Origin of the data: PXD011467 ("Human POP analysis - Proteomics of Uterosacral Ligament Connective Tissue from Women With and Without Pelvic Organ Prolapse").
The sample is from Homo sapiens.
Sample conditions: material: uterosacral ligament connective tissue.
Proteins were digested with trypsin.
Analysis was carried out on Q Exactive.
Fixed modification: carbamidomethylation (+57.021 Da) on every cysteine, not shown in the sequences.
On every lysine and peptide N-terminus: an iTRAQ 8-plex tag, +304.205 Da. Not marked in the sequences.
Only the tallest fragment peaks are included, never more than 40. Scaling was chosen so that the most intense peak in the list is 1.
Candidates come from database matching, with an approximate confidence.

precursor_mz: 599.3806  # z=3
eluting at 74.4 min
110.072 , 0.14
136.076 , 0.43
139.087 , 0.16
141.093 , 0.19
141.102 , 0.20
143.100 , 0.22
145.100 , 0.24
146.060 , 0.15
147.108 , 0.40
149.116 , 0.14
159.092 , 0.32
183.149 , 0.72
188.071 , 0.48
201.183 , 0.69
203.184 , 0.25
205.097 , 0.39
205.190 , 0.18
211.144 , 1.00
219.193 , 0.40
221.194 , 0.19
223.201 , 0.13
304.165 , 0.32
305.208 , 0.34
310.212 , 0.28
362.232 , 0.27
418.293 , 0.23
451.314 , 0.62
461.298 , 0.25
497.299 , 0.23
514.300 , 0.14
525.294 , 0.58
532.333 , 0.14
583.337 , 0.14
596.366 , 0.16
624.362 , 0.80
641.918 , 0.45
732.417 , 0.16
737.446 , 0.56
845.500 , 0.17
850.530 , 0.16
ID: GYVIIKPLVW
Probability correct: 99%
Other candidates: none found
PTMs: only the fixed ones
Calculated mass: 1795.1221 Da
Error: -1.2 ppm
Share of listed intensity explained: 39%
From protein: Serum amyloid P-component (APCS, P02743)
Residues: 213-222
Organism: Homo sapiens
Neutral mass: 1795.120 Da
Specificity: one end was not made by the enzyme
Residues whose order the peaks leave open: P7-L8
Fragment ions:
| m/z | ion |
|---|---|
| 624.362 | b3 |
| 525.294 | b2 |
| 737.446 | b4 |
| 641.918 | b6^2 |
| 136.076 | immonium Y |
| 205.097 | y1 |
| 159.092 | immonium W |
| 304.165 | y2 |
| 310.212 | int PLV |
| 362.232 | b1 |
| 497.299 | a2 |
| 596.366 | a3 |
| 850.530 | b5 |
| 514.300 | y4 |